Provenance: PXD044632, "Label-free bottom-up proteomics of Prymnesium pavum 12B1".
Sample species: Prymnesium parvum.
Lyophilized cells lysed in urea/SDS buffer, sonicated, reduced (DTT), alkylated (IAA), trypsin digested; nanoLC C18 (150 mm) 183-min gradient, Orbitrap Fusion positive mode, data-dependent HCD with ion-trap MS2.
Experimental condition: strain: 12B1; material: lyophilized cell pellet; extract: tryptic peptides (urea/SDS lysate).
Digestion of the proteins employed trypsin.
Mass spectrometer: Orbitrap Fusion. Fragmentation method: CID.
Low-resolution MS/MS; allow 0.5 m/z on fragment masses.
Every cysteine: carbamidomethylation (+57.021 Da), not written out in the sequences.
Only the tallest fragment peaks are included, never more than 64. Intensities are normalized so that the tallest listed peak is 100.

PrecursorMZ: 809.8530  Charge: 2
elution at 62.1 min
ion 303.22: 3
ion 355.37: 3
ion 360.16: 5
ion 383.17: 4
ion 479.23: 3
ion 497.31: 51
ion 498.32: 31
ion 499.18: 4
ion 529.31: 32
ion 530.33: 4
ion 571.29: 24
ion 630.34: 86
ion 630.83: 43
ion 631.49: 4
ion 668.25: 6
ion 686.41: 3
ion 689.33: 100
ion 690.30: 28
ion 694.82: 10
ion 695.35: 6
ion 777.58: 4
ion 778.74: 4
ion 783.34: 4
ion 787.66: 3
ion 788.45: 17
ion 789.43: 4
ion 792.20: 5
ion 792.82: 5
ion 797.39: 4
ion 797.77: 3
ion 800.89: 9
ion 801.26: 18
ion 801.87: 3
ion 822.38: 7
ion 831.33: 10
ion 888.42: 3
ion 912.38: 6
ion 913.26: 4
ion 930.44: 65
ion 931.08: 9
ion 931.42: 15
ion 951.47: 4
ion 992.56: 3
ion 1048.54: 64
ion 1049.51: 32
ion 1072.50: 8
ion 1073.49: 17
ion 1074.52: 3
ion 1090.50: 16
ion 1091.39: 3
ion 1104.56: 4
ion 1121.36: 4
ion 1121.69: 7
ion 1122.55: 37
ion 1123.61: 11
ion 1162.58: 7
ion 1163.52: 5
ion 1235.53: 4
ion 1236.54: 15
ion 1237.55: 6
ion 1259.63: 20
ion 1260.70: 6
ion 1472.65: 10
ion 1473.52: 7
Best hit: DDEPNPYVCPEGVK
Posterior probability: 0.99
Modified residues: only the fixed ones; Chemical formula: C69H103N17O26S; Monoisotopic mass: 1617.6981 Da; Precursor error: -4.1 ppm; Explained intensity: 65%; Bond coverage: 10 of 13; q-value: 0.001; From protein: Glycoside hydrolase family 5 domain-containing protein (AB1Y20_007968, A0AB34IT18); Location: 45-58; Protein's organism: Prymnesium parvum; Peptide ends: one end was not made by the enzyme
Marked peaks:
- 303.22: y3
- 360.16: b3
- 529.31: y5
- 530.33: y5 M+1
- 571.29: b5
- 630.34: y11++
- 668.25: b6
- 689.33: y6
- 690.30: y6 M+1
- 694.82: y12++
- 788.45: y7
- 789.43: y7 M+1
- 800.89: p-H2O++
- 831.33: b7
- 912.38: b8-H2O
- 913.26: b8-H2O M+1
- 930.44: b8
- 951.47: y8
- 1048.54: y9
- 1049.51: y9 M+1
- 1072.50: b9-H2O
- 1073.49: b9-NH3
- 1074.52: b9-NH3 M+1
- 1090.50: b9
- 1091.39: b9 M+1
- 1162.58: y10
- 1163.52: y10 M+1
- 1259.63: y11
- 1260.70: y11 M+1
- 1472.65: b13
- 1473.52: b13 M+1